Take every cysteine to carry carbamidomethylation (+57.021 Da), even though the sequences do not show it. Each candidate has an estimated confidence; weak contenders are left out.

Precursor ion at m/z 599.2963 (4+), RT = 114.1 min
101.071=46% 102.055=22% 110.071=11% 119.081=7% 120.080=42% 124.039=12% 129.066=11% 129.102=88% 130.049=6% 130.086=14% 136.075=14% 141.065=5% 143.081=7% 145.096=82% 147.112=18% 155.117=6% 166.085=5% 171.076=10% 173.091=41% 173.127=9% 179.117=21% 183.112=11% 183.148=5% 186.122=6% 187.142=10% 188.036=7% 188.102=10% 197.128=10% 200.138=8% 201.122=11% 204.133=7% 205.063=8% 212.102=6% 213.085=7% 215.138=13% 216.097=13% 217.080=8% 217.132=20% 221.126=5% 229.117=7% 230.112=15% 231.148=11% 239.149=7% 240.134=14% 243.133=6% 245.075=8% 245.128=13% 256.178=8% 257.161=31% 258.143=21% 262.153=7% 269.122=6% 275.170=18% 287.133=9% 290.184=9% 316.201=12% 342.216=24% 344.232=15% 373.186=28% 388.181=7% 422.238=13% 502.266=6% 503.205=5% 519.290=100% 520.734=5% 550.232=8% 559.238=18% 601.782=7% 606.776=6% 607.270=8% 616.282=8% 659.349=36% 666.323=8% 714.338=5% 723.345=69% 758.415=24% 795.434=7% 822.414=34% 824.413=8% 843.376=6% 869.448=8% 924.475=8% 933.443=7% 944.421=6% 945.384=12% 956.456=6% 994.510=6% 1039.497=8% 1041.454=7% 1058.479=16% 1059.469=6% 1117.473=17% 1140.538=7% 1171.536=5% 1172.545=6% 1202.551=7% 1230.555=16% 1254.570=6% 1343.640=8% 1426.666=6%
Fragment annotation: 147.112 y(1), 275.170 y(2), 422.238 y(3), 519.290 y(4), 666.323 y(5), 723.345 y(6), 822.414 y(7), 173.091 b(2), 287.133 b(3), 388.181 b(4), 503.205 b(5), 1117.473 b(10), 559.238 b(10)(2+), 1230.555 b(11), 1343.640 b(12), 129.102 y(1)-H2O, 130.086 y(1)-NH3, 257.161 y(2)-H2O, 258.143 y(2)-NH3, 502.266 y(4)-NH3, 659.349 y(6)-CH4SO, 758.415 y(7)-CH4SO, 933.443 y(8)-NH3, 269.122 b(3)-H2O, 550.232 b(10)-H2O(2+), 606.776 b(11)-H2O(2+), 607.270 b(11)-NH3(2+), 1426.666 b(13)-H2O, 714.338 b(13)-NH3(2+), 145.096 a(2), 187.142 internal LT-CO, 188.102 internal NT-CO, 197.128 internal LT-H2O, 205.063 internal GM[Oxidation], 212.102 internal TQ-H2O, 215.138 internal LT, 216.097 internal NT, 217.080 internal TD, 217.132 internal PF-CO, 230.112 internal TQ, 243.133 internal EL, 245.075 internal DE, 245.128 internal PF, 373.186 internal PFQ, 101.071 Q immonium, 102.055 E immonium, 120.080 F immonium
Top candidate: TANTDEEARELLTQVGM[Oxidation]PFQK
Confidence: 99%
Close rivals: n/a
Modified residues: oxidation on M17 | Theoretical neutral mass: 2393.1533 Da | Mass error: +1.2 ppm | Matched intensity: 69% | Cleavages seen: 14 of 20 | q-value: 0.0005 | Source protein: Large ribosomal subunit protein uL5 (rplE, P12877) | Residues: 159-179 | Neutral mass: 2393.156 Da | Specificity: one end was not made by the enzyme | Stretches of unproven order: T1-A2, E6-E10, T13-Q14

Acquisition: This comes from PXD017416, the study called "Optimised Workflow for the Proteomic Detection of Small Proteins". This sample is of Bacillus subtilis subsp. subtilis str. 168 origin. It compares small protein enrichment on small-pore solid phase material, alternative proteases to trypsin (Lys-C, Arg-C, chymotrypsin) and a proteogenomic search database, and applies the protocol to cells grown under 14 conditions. The sample: strain: 168 trp+; material: cells (intracellular proteins); extract: Lys-C digest; method: Q Exactive, HCD. The peptides come from proteins digested with trypsin. Note that fragmentation was by HCD.